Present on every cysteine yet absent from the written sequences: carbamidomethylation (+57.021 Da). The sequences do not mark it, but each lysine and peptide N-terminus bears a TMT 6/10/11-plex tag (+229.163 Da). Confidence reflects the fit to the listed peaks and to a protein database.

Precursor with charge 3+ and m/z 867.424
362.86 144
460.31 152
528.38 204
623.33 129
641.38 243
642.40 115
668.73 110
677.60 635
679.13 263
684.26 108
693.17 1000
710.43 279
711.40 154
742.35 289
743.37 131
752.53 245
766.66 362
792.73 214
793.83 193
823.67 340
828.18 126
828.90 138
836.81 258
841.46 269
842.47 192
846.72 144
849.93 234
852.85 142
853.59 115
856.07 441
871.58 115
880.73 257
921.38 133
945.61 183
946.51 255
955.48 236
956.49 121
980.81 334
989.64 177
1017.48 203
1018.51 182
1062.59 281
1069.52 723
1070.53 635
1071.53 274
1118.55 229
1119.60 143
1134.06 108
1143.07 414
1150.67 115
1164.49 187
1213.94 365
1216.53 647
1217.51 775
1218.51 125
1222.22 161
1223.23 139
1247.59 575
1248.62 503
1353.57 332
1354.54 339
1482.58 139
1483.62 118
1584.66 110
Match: SPNLTQFTEHFNNMSYWVR [99%]
Calculated monoisotopic mass: 2599.2481 Da
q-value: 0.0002
Species: Homo sapiens
Order not fixed by the main ion series: S1-N3, Q6-F7
Marked peaks:
- 460.31: y3
- 528.38: b3
- 623.33: y4
- 641.38: b4
- 642.40: b4+i
- 677.60: y10^2
- 693.17: b10^2
- 710.43: y5
- 711.40: y5+i
- 742.35: b5
- 743.37: b5+i
- 766.66: b11^2
- 792.73: y12^2
- 823.67: b12^2
- 841.46: y6
- 871.58: b13-H2O^2
- 880.73: b13^2
- 955.48: y7
- 956.49: y7+i
- 980.81: y15^2
- 989.64: b15^2
- 1017.48: b7
- 1069.52: y8
- 1118.55: b8
- 1119.60: b8+i
- 1164.49: b17^2
- 1213.94: b18^2
- 1216.53: y9
- 1247.59: b9
- 1248.62: b9+i
- 1353.57: y10
- 1354.54: y10+i
- 1482.58: y11
- 1483.62: y11+i

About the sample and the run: Organism: Homo sapiens. Sample conditions: run type: fraction series; strain: Jurkat; material: cells; health: T-cell acute lymphoblastic leukemia cell line; time: 4 hours; tmt channels: vehicle (DMSO) x3, ALV1 1 µM, ALV2 1 µM; fraction: 5. Peptides were generated by digestion with trypsin. Recorded with CID fragmentation (instrument: Orbitrap Fusion Lumos). MS2 resolution: low (0.5 m/z tolerance).